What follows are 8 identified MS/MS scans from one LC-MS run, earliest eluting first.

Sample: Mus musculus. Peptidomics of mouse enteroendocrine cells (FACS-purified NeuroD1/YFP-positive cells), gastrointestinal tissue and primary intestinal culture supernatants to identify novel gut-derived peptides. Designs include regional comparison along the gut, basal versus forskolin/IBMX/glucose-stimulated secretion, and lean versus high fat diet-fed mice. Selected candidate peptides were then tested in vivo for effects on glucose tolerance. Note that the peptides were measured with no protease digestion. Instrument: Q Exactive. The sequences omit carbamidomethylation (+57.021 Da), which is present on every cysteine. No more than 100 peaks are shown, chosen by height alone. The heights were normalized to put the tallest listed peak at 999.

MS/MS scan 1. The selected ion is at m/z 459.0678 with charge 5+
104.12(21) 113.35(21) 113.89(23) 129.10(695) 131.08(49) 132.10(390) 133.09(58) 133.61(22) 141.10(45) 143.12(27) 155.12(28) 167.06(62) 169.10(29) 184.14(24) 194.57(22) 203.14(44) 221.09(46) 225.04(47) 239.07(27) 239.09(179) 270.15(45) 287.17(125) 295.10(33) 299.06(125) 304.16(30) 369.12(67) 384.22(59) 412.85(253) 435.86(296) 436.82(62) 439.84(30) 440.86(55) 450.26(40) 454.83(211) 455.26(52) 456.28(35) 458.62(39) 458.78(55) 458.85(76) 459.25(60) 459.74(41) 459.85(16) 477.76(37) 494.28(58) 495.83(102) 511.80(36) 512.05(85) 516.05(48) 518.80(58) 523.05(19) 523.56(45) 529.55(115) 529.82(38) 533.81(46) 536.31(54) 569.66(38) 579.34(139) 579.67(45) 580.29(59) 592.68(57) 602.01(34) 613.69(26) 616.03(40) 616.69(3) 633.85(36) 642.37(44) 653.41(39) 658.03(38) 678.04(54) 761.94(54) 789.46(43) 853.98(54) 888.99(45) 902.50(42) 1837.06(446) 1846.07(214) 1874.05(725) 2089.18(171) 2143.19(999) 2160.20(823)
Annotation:
m/z 132.10: y1
m/z 203.14: y2
m/z 633.85: y11 2+
m/z 579.34: y16 3+
m/z 1837.06: y17
m/z 287.17: b3
m/z 384.22: b4
m/z 455.26: b5
m/z 2089.18: b20
m/z 2160.20: b21
m/z 270.15: b3-NH3
m/z 2143.19: b21-NH3
m/z 141.10: int(AP-CO)
m/z 169.10: int(AP)
m/z 579.67: y16 3+ 13C
Candidate: KSAPATGGVKKPHRYRPGTVAL
Confidence: high
Modified residues: none | Formula: C102H171N33O27 | Precursor error: +0.2 ppm | Bond coverage: 7 of 21 | Precursor neutral mass: 2290.303 Da | Order not fixed by the main ion series: K1-A3, G7-K11, P12-V20

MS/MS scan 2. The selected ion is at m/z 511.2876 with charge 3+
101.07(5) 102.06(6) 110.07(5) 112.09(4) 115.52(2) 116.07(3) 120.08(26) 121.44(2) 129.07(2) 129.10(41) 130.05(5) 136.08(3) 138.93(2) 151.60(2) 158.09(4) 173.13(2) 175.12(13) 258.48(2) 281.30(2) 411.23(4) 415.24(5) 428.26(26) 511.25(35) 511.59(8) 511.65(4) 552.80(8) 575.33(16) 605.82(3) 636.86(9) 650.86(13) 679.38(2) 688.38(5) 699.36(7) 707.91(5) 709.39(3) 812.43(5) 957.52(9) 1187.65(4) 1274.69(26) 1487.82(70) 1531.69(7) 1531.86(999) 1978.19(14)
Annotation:
m/z 175.12: y1
m/z 428.26: y4
m/z 575.33: y5
m/z 1274.69: y12
m/z 415.24: b8 2+
m/z 957.52: b9
m/z 552.80: b10 2+
m/z 650.86: b12 2+
m/z 679.38: b13 2+
m/z 158.09: y1-NH3
m/z 411.23: y4-NH3
m/z 699.36: b7-NH3
m/z 1531.86: precursor
m/z 101.07: immonium Q
m/z 112.09: immonium R-NH3
m/z 120.08: immonium F
Candidate: TRSSRAGLQFPVGR
Confidence: high
Modified residues: none | Formula: C65H110N24O19 | Precursor error: +2.0 ppm | Bond coverage: 6 of 13 | Precursor neutral mass: 1530.841 Da | Order not fixed by the main ion series: T1-R2, S3-L8, P11-V12

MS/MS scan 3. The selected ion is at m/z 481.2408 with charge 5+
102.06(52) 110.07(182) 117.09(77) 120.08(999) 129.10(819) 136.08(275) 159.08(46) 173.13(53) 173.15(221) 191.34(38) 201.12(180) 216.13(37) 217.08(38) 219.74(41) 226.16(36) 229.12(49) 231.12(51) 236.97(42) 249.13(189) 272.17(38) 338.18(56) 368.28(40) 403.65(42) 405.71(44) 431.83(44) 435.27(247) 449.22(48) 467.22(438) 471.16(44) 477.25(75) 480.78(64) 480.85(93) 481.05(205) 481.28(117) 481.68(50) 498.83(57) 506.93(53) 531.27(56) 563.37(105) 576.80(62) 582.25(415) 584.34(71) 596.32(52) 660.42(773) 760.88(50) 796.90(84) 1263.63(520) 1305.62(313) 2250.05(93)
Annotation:
m/z 338.18: y2
m/z 467.22: y3
m/z 582.25: y4
m/z 1305.62: y10
m/z 760.88: y12 2+
m/z 531.27: y13 3+
m/z 449.22: y3-H2O
m/z 249.13: b2-NH3
m/z 159.08: int(AS)
m/z 201.12: int(DL-CO)
m/z 216.13: int(SK)
m/z 217.08: int(TD)
m/z 229.12: int(DL)
m/z 102.06: immonium E
m/z 110.07: immonium H
m/z 120.08: immonium F
m/z 136.08: immonium Y
Candidate: KHTTDLDASKIRSGYFDERY
Confidence: high
Modified residues: none | Formula: C105H160N30O35 | Precursor error: +0.6 ppm | Bond coverage: 6 of 19 | Precursor neutral mass: 2401.168 Da | Order not fixed by the main ion series: K1-D7, S9-K10, I11-F16, R19-Y20

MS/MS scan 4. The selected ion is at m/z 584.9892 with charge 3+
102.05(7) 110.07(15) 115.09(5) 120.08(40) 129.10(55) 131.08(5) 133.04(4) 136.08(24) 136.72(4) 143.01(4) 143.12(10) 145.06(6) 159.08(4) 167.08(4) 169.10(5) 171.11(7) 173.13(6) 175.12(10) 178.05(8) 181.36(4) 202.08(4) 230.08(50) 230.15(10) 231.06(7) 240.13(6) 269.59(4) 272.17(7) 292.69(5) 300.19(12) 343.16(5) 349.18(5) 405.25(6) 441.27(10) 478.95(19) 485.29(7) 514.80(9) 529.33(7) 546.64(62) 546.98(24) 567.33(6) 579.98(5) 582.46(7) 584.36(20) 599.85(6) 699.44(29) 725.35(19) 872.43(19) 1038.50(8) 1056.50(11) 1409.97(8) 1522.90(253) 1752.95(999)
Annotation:
m/z 175.12: y1
m/z 272.17: y2
m/z 485.29: y4
m/z 292.69: y5 2+
m/z 441.27: y8 2+
m/z 514.80: y9 2+
m/z 599.85: y11 2+
m/z 1522.90: y14
m/z 546.64: y15 3+
m/z 231.06: b2
m/z 725.35: b7
m/z 872.43: b8
m/z 1056.50: b10
m/z 567.33: y5-NH3
m/z 1038.50: b10-H2O
m/z 1752.95: precursor
m/z 300.19: int(SIV)
m/z 120.08: immonium F
m/z 546.98: y15 3+ 13C
Candidate: DDAPRAVFPSIVGRPR
Confidence: high
Modified residues: none | Formula: C77H125N25O22 | Precursor error: +1.5 ppm | Bond coverage: 10 of 15 | Precursor neutral mass: 1751.946 Da | Order not fixed by the main ion series: A3-R5, A6-V7, P9-S10, G13-R14

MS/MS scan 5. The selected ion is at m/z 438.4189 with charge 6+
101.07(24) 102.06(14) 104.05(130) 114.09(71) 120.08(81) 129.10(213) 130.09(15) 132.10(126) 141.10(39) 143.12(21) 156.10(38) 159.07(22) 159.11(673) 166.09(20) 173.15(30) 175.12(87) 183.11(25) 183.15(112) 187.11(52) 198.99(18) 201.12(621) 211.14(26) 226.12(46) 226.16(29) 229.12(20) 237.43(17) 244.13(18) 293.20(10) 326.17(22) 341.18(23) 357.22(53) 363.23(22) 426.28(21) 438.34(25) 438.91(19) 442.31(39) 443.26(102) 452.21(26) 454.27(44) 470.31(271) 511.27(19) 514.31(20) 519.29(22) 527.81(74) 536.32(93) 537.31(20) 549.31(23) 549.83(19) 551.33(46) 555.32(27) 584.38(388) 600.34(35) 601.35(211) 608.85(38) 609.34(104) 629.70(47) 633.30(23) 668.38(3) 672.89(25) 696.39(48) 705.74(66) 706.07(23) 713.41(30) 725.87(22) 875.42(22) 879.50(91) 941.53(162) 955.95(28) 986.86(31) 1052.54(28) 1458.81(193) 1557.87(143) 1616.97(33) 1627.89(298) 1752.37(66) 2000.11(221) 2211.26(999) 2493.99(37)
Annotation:
m/z 175.12: y1
m/z 584.38: y5
m/z 551.33: y9 2+
m/z 608.85: y10 2+
m/z 672.89: y11 2+
m/z 1458.81: y12
m/z 1557.87: y13
m/z 879.50: y15 2+
m/z 2211.26: y19
m/z 187.11: b2
m/z 470.31: y4-NH3
m/z 600.34: y10-NH3 2+
m/z 696.39: b13-H2O 2+
m/z 159.11: a2
m/z 183.11: int(TV-H2O)
m/z 183.15: int(IP-CO)
m/z 201.12: int(TV)
m/z 211.14: int(IP)
m/z 229.12: int(DI)
m/z 244.13: int(DK)
m/z 326.17: int(DIP)
m/z 454.27: int(PLDK)
m/z 120.08: immonium F
Candidate: SVDIPLDKTVVNKDVFRDPALKR
Confidence: high
Modified residues: none | Formula: C117H197N33O35 | Precursor error: +1.8 ppm | Bond coverage: 10 of 22 | Precursor neutral mass: 2624.470 Da | Order not fixed by the main ion series: S1-V2, D3-I4, P5-K8, T9-V10, V15-D18, P19-K22

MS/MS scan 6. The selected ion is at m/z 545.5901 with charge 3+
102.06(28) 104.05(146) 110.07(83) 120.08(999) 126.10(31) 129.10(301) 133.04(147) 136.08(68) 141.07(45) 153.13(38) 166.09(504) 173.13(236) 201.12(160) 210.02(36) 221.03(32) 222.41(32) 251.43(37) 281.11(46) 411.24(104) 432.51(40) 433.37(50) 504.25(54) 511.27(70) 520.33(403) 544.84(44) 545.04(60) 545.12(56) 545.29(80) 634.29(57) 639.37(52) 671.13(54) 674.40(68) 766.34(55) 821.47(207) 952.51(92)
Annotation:
m/z 166.09: y1
m/z 281.11: y2
m/z 520.33: b4
m/z 674.40: b6
m/z 821.47: b7
m/z 411.24: b7 2+
m/z 952.51: b8
m/z 104.05: immonium M
m/z 110.07: immonium H
m/z 120.08: immonium F
m/z 133.04: immonium C(cam)
Candidate: HRIIPGFMCQGGDF
Confidence: high
Modified residues: only the fixed ones | Formula: C72H107N21O19S2 | Precursor error: -0.5 ppm | Bond coverage: 6 of 13 | Precursor neutral mass: 1633.748 Da | Order not fixed by the main ion series: H1-I4, P5-G6, C9-G12

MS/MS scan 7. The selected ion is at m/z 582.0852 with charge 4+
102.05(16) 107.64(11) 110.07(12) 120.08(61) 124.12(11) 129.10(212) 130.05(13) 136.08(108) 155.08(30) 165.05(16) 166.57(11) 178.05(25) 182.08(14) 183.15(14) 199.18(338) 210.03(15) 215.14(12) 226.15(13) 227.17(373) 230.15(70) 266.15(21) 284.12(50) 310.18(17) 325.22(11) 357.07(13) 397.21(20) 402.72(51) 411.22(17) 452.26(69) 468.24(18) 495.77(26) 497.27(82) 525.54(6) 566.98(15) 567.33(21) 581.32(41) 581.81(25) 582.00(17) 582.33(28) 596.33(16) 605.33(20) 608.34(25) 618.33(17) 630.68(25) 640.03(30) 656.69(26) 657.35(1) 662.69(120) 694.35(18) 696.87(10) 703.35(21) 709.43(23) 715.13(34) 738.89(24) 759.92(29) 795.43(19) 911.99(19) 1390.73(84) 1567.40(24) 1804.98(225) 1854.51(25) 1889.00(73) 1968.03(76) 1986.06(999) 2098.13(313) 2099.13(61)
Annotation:
m/z 182.08: y1
m/z 310.18: y2
m/z 411.22: y3
m/z 1390.73: y13
m/z 759.92: y14 2+
m/z 1889.00: y18
m/z 1986.06: y19
m/z 662.69: y19 3+
m/z 497.27: y19 4+
m/z 525.54: y20 4+
m/z 227.17: b2
m/z 618.33: y12-H2O 2+
m/z 199.18: a2
m/z 155.08: int(PG)
m/z 230.15: int(TK)
m/z 284.12: int(PGE)
m/z 397.21: int(LPGE)
m/z 468.24: int(PGELA)
m/z 102.05: immonium E
m/z 110.07: immonium H
m/z 136.08: immonium Y
Candidate: LLLPGELAKHAVSEGTKAVTKY
Confidence: high
Modified residues: none | Formula: C106H177N27O31 | Precursor error: +0.6 ppm | Bond coverage: 8 of 21 | Precursor neutral mass: 2324.312 Da | Order not fixed by the main ion series: G5-A8, H10-V19

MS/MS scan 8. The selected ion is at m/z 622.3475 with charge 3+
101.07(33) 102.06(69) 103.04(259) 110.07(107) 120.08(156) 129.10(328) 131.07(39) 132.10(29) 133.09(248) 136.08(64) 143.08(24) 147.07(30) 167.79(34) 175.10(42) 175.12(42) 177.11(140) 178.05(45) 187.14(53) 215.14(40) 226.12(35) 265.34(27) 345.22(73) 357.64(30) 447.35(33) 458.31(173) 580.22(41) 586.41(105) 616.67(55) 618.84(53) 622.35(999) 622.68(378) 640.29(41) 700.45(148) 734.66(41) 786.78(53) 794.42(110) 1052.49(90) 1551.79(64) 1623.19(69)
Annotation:
m/z 175.12: y1
m/z 345.22: y3
m/z 458.31: y4
m/z 586.41: y5
m/z 700.45: y6
m/z 794.42: b7
m/z 616.67: precursor-NH3 3+
m/z 622.35: precursor 3+
m/z 101.07: immonium Q
m/z 102.06: immonium E
m/z 622.68: precursor 3+ 13C
Candidate: [Gln->pyro-Glu]-QLAIRNDEELNKLLGR
Confidence: high
Modified residues: cyclisation to pyroglutamate on the N-terminus | Formula: C80H137N25O26 | Precursor error: +2.1 ppm | Bond coverage: 6 of 15 | Precursor neutral mass: 1864.021 Da | Order not fixed by the main ion series: Q1-D7, E8-L10, L14-G15